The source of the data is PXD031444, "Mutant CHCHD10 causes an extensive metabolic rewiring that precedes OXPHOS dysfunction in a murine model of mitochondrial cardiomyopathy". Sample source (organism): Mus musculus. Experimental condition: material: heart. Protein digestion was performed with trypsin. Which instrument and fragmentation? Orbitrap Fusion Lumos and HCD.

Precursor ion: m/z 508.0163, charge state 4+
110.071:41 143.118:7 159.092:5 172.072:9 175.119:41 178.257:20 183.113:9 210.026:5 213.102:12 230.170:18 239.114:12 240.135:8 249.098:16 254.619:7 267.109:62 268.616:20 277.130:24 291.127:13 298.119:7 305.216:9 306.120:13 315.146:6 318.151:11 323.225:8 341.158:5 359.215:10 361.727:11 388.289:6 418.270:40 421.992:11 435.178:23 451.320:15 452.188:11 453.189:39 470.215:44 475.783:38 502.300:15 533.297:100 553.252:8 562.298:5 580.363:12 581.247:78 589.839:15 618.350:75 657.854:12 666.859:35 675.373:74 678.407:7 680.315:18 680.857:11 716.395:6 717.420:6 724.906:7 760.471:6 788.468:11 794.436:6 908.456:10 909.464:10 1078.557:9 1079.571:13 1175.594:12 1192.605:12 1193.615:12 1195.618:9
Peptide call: HEWQVNGLDDIK[+304.2071]DR, probability 0.99
Modifications: a TMTpro tag on K12 | Calculated mass: 2028.0349 Da | Precursor mass error: +0.6 ppm | Explained intensity: 63% | Precursor neutral mass: 2028.036 Da | Order taken from the database: H1-E2, K12-D13
Peak identities: 110.071: immonium H; 159.092: immonium W; 172.072: NG internal; 175.119: y1; 239.114: a2; 249.098: b2-H2O; 267.109: b2; 291.127: b4²⁺; 305.216: whole tag; 315.146: WQ internal; 361.727: y3²⁺; 418.270: y4²⁺; 435.178: b3-H2O; 453.189: b3; 475.783: y5²⁺; 533.297: y6²⁺; 553.252: a4; 581.247: b4; 589.839: y7²⁺; 618.350: y8²⁺; 666.859: y9-NH3²⁺; 675.373: y9²⁺; 680.315: b5; 716.395: y10-NH3²⁺; 724.906: y10²⁺